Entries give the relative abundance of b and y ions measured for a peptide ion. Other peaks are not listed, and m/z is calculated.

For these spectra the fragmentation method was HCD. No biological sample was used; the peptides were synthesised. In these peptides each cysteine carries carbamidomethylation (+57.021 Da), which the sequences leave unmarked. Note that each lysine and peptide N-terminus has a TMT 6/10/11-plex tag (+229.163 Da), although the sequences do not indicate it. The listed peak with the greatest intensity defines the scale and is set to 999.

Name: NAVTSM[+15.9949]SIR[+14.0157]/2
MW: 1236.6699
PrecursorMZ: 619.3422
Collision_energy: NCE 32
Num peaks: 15
189.135 999 y1
302.219 110 y2
344.213 470 b1
389.251 100 y3
415.250 420 b2
514.319 500 b3
615.366 270 b4
623.318 40 y5
702.398 170 b5
724.366 150 y6
823.434 130 y7
849.434 80 b6
894.471 120 y8
936.466 220 b7
1049.550 160 b8

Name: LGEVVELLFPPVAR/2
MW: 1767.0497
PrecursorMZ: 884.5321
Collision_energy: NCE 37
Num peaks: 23
175.119 549 y1
246.156 90 y2
343.254 519 b1
345.224 20 y3
400.276 220 b2
442.277 120 y4
521.308 30 y9^2
529.318 989 b3
539.330 949 y5
628.387 619 b4
686.398 330 y6
727.455 430 b5
799.482 260 y7
856.498 999 b6
912.567 450 y8
969.582 819 b7
1041.609 340 y9
1082.666 689 b8
1140.678 400 y10
1229.734 350 b9
1239.746 320 y11
1368.789 100 y12
1425.810 589 y13

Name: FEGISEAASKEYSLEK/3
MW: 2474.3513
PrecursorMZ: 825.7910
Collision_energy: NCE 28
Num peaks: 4
792.456 500 y10^2
804.438 999 b11^2
985.546 500 y14^2
1050.549 999 b15^2

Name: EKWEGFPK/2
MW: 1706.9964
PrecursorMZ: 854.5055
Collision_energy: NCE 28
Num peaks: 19
359.213 120 b1
376.276 100 y1
473.328 999 y2
516.300 50 b4^2
544.811 60 b5^2
618.345 110 b6^2
620.397 70 y3
666.871 30 b7^2
675.403 240 y7^2
677.418 340 y4
716.471 270 b2
806.461 120 y5
902.550 150 b3
992.540 180 y6
1031.593 390 b4
1088.614 250 b5
1235.682 480 b6
1332.735 20 b7
1349.798 80 y7

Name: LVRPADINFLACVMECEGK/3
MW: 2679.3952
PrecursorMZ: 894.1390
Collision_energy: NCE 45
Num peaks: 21
299.716 100 b3^2
343.254 639 b1
376.276 549 y1
433.297 769 y2
441.274 999 b6^2
442.323 280 b2
497.816 160 b7^2
554.837 959 b8^2
562.340 300 y3
598.424 150 b3
628.372 509 b9^2
684.914 270 b10^2
720.432 140 b11^2
722.370 360 y4
766.514 50 b5
851.413 180 y5
881.541 569 b6
982.453 140 y6
994.625 60 b7
1108.668 350 b8
1255.736 110 b9

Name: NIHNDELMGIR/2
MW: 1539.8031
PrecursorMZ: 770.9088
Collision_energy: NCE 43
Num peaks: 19
175.119 470 y1
288.203 60 y2
344.213 999 b1
345.224 100 y3
412.217 529 b5^2
457.297 420 b2
476.265 80 y4
476.738 370 b6^2
533.280 50 b7^2
589.349 180 y5
594.356 160 b3
708.399 40 b4
718.392 370 y6
823.426 140 b5
833.419 60 y7
947.461 110 y8
952.469 80 b6
1084.520 120 y9
1197.604 40 y10